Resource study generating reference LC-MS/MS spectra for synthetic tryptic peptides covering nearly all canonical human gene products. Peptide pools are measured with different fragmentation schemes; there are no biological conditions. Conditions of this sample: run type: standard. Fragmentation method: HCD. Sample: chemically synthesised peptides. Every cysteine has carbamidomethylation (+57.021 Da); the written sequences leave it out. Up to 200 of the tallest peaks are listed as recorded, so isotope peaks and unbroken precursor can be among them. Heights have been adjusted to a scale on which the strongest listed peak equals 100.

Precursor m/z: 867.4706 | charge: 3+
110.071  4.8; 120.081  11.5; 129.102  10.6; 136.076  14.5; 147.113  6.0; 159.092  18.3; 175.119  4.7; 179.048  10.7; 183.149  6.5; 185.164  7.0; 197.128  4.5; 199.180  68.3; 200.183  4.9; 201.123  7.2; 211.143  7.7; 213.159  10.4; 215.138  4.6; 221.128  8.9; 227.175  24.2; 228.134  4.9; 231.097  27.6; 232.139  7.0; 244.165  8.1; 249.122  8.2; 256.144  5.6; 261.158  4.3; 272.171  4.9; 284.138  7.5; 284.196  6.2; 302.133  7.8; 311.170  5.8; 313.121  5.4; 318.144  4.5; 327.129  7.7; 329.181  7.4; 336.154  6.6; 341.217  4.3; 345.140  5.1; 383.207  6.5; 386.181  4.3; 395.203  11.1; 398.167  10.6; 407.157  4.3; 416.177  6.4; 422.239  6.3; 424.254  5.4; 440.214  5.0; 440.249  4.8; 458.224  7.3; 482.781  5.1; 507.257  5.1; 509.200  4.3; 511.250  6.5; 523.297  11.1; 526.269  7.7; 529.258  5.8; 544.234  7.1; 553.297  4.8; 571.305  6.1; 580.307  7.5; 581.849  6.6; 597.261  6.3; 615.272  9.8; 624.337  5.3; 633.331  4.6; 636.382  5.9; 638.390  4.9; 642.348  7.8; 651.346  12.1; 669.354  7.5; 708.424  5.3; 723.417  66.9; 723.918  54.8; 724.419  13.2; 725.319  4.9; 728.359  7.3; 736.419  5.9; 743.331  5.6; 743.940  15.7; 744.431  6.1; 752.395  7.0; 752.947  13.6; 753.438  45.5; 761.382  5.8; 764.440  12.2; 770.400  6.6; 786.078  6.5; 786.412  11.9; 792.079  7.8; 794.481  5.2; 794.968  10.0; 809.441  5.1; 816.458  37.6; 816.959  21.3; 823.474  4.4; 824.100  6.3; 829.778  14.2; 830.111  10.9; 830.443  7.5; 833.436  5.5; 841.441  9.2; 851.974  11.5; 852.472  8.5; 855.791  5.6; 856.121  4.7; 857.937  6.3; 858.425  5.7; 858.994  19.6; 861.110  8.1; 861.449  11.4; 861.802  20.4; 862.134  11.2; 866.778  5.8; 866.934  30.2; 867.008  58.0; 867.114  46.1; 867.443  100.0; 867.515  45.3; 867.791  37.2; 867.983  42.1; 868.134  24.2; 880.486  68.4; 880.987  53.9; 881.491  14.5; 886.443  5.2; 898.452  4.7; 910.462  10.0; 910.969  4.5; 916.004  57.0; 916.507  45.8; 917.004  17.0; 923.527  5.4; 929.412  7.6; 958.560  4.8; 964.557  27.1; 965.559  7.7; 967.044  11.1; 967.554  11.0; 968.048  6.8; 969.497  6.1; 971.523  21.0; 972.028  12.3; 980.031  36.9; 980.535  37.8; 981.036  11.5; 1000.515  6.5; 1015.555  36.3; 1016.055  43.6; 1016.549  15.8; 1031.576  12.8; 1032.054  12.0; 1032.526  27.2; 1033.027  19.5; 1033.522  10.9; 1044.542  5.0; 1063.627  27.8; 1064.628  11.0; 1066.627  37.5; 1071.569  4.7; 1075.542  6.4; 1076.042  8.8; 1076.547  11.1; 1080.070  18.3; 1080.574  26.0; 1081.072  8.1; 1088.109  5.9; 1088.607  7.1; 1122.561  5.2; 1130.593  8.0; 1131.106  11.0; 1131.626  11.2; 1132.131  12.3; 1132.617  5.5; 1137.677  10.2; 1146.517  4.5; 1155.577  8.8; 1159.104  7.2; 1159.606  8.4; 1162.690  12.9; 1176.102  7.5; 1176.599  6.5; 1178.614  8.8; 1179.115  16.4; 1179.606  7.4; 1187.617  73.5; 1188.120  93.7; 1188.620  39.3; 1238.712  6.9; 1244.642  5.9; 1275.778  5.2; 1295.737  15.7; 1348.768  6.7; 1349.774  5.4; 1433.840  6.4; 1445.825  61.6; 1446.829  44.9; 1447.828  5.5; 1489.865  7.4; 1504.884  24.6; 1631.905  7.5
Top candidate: IIGGTEAQAGAWPWVVSLQIKYGR (confident, 99%)
PTMs: none
Formula: C121H186N32O32
Calculated monoisotopic mass: 2599.3911 Da
Explained intensity: 56%
Neutral mass: 2599.390 Da
Order taken from the database: S17-L18
Peak assignments: 1188.120 (y22²⁺ 13C), 1187.617 (y22²⁺), 880.486 (y15²⁺), 199.180 (a2), 723.417 (y12²⁺), 1445.825 (y12), 916.004 (y16²⁺), 723.918 (y12²⁺ 13C), 880.987 (y15²⁺ 13C), 916.507 (y16²⁺ 13C), 1446.829 (y12 13C), 1016.055 (y18²⁺ 13C), 1188.620 (y22²⁺ 13C2), 980.535 (y17²⁺ 13C), 816.458 (y13²⁺), 980.031 (y17²⁺), 1015.555 (y18²⁺), 1063.627 (y9), 231.097 (int TE), 964.557 (y8), 1080.574 (y19²⁺ 13C), 227.175 (b2), 816.959 (y13²⁺ 13C), 971.523 (y17-NH3²⁺), 861.802 (parent-NH3³⁺), 1080.070 (y19²⁺), 159.092 (W immonium), 917.004 (y16²⁺ 13C2), 1179.115 (y22-NH3²⁺), 1016.549 (y18²⁺ 13C2), 881.491 (y15²⁺ 13C2), 136.076 (Y immonium), 829.778 (y23³⁺), 724.419 (y12²⁺ 13C2), 1162.690 (y10), 972.028 (y17-NH3²⁺ 13C), 764.440 (y6), 851.974 (y14²⁺), 981.036 (y17²⁺ 13C2), 862.134 (parent-NH3³⁺ 13C), 395.203 (y3), 523.297 (y4), 1064.628 (y9 13C), 830.111 (y23³⁺ 13C), 841.441 (b9), 1178.614 (y22-H2O²⁺), 1155.577 (b12), 852.472 (y14²⁺ 13C), 1159.606 (y21²⁺ 13C), 1081.072 (y19²⁺ 13C2), 1130.593 (y20²⁺), 642.348 (b7), 792.079 (y22³⁺), 302.133 (int TEA), 965.559 (y8 13C), 1631.905 (y13), 830.443 (y23³⁺ 13C2), 284.138 (int WP), 329.181 (int SLQ), 201.123 (int SL), 1159.104 (y21²⁺), 752.395 (b8-H2O), 232.139 (y2), 1348.768 (y11), 770.400 (b8), 581.849 (y10²⁺), 383.207 (int PWV), 284.196 (b3), 571.305 (b6), 969.497 (b11), 636.382 (y5), 311.170 (int SLQ-H2O), 256.144 (int WP-CO), 1447.828 (y12 13C2), 1349.774 (y11 13C), 424.254 (b5-H2O), 624.337 (b7-H2O), 345.140 (int GGTE), 482.781 (y8²⁺), 200.183 (a2 13C), 228.134 (int IGG), 553.297 (b6-H2O), 898.452 (b10), 1071.569 (y19-NH3²⁺), 175.119 (y1), 386.181 (int AGAW), 341.217 (b4)